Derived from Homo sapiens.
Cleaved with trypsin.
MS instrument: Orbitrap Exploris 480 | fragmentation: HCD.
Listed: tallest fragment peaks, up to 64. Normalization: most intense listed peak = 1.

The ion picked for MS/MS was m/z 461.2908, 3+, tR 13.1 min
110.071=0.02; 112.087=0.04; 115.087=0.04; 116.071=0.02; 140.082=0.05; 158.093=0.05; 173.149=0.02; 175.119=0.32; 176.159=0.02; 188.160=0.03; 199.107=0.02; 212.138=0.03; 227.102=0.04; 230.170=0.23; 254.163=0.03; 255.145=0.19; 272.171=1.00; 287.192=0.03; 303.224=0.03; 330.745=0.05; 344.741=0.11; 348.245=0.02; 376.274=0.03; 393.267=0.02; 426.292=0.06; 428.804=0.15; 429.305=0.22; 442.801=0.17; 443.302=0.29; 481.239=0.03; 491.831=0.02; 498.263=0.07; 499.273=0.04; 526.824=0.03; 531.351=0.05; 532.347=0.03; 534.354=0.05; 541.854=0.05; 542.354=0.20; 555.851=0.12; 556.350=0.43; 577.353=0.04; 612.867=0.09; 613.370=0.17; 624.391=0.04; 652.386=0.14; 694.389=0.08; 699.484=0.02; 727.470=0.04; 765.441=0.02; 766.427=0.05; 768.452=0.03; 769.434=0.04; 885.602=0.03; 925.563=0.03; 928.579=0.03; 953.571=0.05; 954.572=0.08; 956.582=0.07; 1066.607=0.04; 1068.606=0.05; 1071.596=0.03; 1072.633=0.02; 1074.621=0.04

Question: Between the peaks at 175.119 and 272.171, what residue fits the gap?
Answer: The distance between the peaks is 97.052, which fits the residue mass of proline (P), 97.053.

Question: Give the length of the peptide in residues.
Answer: It has 8 residues.

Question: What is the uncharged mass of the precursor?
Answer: 1380.851 Da = 3 × (m/z − 1.00728).

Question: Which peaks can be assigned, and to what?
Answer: 175.119 (y1) | 272.171 (y2) | 498.263 (y4) | 694.389 (y6) | 344.741 (b2++) | 393.267 (b3++) | 442.801 (b4++) | 555.851 (b6++) | 158.093 (y1-NH3) | 254.163 (y2-H2O) | 255.145 (y2-NH3) | 481.239 (y4-NH3) | 303.224 (a1) | 112.087 (R-NH3 immonium) | 230.170 (cleaved tag)

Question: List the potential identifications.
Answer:
#1 [TMT6plex]-TK[TMT6plex]PVPEPR | very high

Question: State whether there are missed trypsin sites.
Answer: No, none.

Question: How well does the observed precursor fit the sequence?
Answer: Error +0.8 ppm vs. calculated m/z 461.2904.

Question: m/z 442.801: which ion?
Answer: The ion at m/z 442.801 is b4++, corresponding to the first 4 residues (TKPV), charge 2+.

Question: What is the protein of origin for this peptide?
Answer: Isoform C of Fibulin-1 (FBLN1, P23142-4), residues 645 to 652.